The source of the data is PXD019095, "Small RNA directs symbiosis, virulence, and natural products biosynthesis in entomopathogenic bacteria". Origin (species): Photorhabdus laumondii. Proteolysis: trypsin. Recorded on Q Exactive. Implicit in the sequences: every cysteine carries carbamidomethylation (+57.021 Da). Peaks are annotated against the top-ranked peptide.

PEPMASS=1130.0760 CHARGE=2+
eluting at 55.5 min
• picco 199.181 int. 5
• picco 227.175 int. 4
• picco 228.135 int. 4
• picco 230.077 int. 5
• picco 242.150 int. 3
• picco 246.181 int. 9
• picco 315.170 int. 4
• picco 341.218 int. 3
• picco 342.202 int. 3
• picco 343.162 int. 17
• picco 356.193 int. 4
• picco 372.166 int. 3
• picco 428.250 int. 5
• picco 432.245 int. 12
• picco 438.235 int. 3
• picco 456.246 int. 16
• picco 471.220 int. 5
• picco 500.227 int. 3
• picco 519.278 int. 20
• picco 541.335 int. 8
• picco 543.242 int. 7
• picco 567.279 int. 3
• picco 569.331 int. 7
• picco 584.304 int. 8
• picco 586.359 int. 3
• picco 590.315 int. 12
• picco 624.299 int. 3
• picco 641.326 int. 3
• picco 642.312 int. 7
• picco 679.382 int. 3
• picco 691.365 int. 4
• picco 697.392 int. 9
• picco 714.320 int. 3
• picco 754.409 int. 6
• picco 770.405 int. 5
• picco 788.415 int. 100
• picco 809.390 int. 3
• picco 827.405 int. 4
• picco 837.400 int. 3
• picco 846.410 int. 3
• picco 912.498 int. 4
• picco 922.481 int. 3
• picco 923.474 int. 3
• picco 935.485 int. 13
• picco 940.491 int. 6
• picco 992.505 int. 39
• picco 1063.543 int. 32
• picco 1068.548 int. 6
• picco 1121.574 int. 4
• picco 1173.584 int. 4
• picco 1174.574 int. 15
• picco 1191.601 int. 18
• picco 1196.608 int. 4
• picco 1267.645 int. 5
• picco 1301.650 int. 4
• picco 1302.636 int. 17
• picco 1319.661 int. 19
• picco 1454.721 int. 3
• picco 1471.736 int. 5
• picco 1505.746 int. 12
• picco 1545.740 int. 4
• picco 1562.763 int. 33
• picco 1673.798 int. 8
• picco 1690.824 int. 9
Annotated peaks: 199.181 -> a2+, 227.175 -> b2+, 228.135 -> internal GGL, 230.077 -> internal DGG, 242.150 -> internal LQ, 246.181 -> y2+, 342.202 -> b3+, 343.162 -> internal LDGG, 356.193 -> internal GGLQ, 372.166 -> internal QGW, 428.250 -> a5+, 432.245 -> y4+, 438.235 -> b5-H2O+, 456.246 -> b5+, 500.227 -> internal QGWQ, 519.278 -> y5+, 541.335 -> a6+, 543.242 -> internal PTASGE, 569.331 -> b6+, 590.315 -> y6+, 679.382 -> b7-H2O+, 691.365 -> y7+, 697.392 -> b7+, 754.409 -> b8+, 770.405 -> y8-H2O+, 788.415 -> y8+, 837.400 -> y16-NH3++, 912.498 -> a9+, 922.481 -> b9-H2O+, 923.474 -> b9-H2O+ M+1, 935.485 -> y9+, 940.491 -> b9+, 992.505 -> y10+, 1063.543 -> y11+, 1068.548 -> b10+, 1173.584 -> y12-H2O+, 1174.574 -> y12-NH3+, 1191.601 -> y12+, 1196.608 -> b11+, 1267.645 -> b12+, 1301.650 -> y13-H2O+, 1302.636 -> y13-NH3+, 1319.661 -> y13+, 1454.721 -> b14-NH3+, 1471.736 -> b14+, 1505.746 -> y14+, 1545.740 -> y15-NH3+, 1562.763 -> y15+, 1673.798 -> y16-NH3+, 1690.824 -> y16+
Possible identities:
1. ILDGGLQGWQQAGFPTASGEVK [99%]
Modified residues: none; Molecular formula: C101H155N27O32; Precursor error: +1.9 ppm; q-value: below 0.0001; Protein: 3-mercaptopyruvate sulfurtransferase (sseA, A0A6L9JHC4); Protein's organism: Photorhabdus laumondii; Neutral mass: 2258.137 Da; Order taken from the database: G19-E20, V21-K22